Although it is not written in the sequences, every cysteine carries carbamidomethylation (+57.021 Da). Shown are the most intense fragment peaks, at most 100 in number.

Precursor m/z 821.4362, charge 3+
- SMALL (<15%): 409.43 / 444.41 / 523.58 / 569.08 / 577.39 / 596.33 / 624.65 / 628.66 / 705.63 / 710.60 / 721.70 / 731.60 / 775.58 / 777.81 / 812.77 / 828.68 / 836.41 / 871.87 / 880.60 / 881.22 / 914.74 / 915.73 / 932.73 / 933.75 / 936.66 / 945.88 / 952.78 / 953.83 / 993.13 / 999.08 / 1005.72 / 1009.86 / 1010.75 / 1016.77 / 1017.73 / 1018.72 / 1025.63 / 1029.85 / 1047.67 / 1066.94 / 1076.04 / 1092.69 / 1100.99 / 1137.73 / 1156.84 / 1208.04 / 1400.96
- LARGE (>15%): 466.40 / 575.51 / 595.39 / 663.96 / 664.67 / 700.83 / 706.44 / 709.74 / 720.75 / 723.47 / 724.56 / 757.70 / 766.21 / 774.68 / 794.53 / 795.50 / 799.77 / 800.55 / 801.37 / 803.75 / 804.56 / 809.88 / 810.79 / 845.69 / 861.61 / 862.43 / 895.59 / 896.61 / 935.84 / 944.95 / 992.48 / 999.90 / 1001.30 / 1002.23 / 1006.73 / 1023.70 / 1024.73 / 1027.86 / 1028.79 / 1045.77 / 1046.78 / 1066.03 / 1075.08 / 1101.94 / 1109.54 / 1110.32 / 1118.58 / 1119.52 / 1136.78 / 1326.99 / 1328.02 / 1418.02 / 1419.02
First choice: NLSFIQAASLPLAIQTAQEGFDK - very high, 99%
Calculated mass: 2461.2853 Da
Matched intensity: 53%
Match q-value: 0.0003
Neutral mass: 2461.287 Da
Assigned peaks: y3 (409.43); b4-H2O (444.41); y4 (466.40); y10(2+) (569.08); b5 (575.51); y5-H2O (577.39); y5 (595.39); y5 M+1 (596.33); b12(2+) (628.66); b13(2+) (663.96); y6-NH3 (706.44); y13(2+) (709.74); b14(2+) (720.75); y6 (723.47); y6 M+1 (724.56); y14(2+) (766.21); y7 (794.53); y7 M+1 (795.50); y15(2+) (809.88); y17(2+) (880.60); y8 (895.59); y8 M+1 (896.61); b9 (932.73); b9 M+1 (933.75); y18(2+) (944.95); y19(2+) (1001.30); a10 (1017.73); y9 (1023.70); y9 M+1 (1024.73); b20(2+) (1027.86); b10 (1045.77); b10 M+1 (1046.78); y21(2+) (1118.58); y10 (1136.78); y10 M+1 (1137.73); b13 (1326.99); b13 M+1 (1328.02)

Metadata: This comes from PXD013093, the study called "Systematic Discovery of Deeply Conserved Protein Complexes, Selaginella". The biological material was derived from Selaginella moellendorffii. Enzyme used for proteolysis: trypsin. Spectra from Orbitrap Fusion Lumos. Fragment masses are of low resolution, good to about 0.5 m/z.